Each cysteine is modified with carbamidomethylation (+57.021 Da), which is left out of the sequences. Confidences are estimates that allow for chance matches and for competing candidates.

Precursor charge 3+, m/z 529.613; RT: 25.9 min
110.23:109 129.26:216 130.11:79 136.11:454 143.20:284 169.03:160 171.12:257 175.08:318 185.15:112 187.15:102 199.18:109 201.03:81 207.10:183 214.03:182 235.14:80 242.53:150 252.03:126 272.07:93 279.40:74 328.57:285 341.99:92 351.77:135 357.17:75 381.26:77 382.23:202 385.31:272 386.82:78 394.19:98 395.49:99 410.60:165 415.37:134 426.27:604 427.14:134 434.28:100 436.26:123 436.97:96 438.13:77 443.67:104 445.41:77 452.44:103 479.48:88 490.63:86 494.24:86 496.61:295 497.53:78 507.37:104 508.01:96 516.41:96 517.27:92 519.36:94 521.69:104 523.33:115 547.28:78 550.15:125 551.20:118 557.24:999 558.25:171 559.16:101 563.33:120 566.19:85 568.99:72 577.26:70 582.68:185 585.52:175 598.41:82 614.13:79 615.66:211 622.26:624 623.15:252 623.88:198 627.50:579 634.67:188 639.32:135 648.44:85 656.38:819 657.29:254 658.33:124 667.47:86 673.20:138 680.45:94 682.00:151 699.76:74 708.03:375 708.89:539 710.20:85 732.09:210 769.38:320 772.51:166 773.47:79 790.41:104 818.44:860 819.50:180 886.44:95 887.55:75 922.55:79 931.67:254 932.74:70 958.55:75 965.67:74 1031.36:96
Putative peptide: VAADHGAPVIVMHNR
ID confidence: very high, 99%
Modifications: none
Cleavages seen: 9 of 14
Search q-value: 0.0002
Measured neutral mass: 1585.817 Da
Peaks accounted for: 171.12 [b2], 175.08 [y1], 357.17 [b4], 426.27 [y3], 427.14 [y3 M+1], 494.24 [b5], 547.28 [y10(2+)], 557.24 [y4], 558.25 [y4 M+1], 622.26 [b7], 623.15 [b7 M+1], 639.32 [y5-17], 656.38 [y5], 657.29 [y5 M+1], 708.89 [y13(2+)], 769.38 [y6], 818.44 [b9], 819.50 [b9 M+1], 965.67 [y8]

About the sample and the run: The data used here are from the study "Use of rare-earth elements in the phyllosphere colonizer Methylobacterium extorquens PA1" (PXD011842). The origin of the sample is Methylorubrum extorquens PA1. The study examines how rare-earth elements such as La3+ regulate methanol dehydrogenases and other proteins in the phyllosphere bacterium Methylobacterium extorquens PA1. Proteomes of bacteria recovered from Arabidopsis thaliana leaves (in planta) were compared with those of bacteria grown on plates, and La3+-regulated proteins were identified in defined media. Experimental condition: strain: PA1; material: bacterial cells. The digesting enzyme was trypsin. Data were collected with HCD fragmentation on Orbitrap Fusion. Low-resolution MS/MS; allow 0.5 m/z on fragment masses.